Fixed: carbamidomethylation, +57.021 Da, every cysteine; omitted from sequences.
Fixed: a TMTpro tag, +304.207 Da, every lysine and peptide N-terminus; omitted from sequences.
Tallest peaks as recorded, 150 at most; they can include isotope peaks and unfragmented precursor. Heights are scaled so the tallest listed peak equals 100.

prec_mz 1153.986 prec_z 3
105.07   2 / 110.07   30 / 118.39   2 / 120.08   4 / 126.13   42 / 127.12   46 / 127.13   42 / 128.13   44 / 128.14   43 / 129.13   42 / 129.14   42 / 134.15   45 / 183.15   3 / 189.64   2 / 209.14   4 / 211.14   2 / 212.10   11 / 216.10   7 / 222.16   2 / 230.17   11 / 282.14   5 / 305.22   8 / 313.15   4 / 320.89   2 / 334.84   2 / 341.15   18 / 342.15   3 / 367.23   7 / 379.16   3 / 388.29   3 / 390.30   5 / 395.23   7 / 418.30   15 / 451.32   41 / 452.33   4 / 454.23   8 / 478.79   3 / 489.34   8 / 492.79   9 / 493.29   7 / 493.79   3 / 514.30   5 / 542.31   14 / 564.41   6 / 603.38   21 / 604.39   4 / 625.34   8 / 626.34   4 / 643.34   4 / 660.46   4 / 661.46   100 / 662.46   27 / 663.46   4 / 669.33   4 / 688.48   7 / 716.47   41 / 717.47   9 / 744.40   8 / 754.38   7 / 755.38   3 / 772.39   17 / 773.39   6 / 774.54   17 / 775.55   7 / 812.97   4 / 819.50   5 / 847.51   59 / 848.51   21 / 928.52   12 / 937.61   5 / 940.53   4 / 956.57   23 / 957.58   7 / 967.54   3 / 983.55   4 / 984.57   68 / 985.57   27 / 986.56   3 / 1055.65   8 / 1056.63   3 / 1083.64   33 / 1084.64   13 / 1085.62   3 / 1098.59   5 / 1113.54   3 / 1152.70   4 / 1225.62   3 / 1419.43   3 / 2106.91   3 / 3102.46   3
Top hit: IANLMHVPPSLFTEPNEISQYLPIK
Estimated confidence: 99%
Modifications: only the fixed ones; Molecular formula: C148[13C]14H257N33[15N]4O43S; Calculated monoisotopic mass: 3458.9133 Da; Matched intensity: 83%; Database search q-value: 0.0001; Protein: TIP41-like protein (Tiprl, Q8BH58); Residues: 221-245
Ion assignments: 451.32: y1; 564.41: y2; 661.46: y3; 774.54: y4; 937.61: y5; 418.30: b1; 489.34: b2; 603.38: b3; 716.47: b4; 847.51: b5; 984.57: b6; 492.79: b6^2; 1083.64: b7; 812.97: b12^2; 967.54: b6-17; 390.30: a1; 956.57: a6; 1055.65: a7; 212.10: int PN; 216.10: int SQ; 282.14: int PPS; 341.15: int EPN; 379.16: int SQY; 395.23: int PPSL; 454.23: int PNEI; 110.07: Imm-H; 120.08: Imm-F; 305.22: intact tag; 126.13: reporter; 127.12: reporter; 127.13: reporter; 128.13: reporter; 128.14: reporter; 129.13: reporter; 129.14: reporter; 134.15: reporter; 342.15: int EPN 13C; 452.33: y1 13C; 493.29: b6^2 13C; 604.39: b3 13C; 662.46: y3 13C; 663.46: y3 13C2; 717.47: b4 13C; 775.55: y4 13C; 848.51: b5 13C; 985.57: b6 13C; 986.56: b6 13C2; 1084.64: b7 13C

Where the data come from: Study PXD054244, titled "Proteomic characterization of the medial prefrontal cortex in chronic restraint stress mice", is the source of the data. The specimen is from Mus musculus. Experimental condition: material: medial prefrontal cortex. The proteins underwent trypsin digestion. Measured on Orbitrap Fusion Lumos.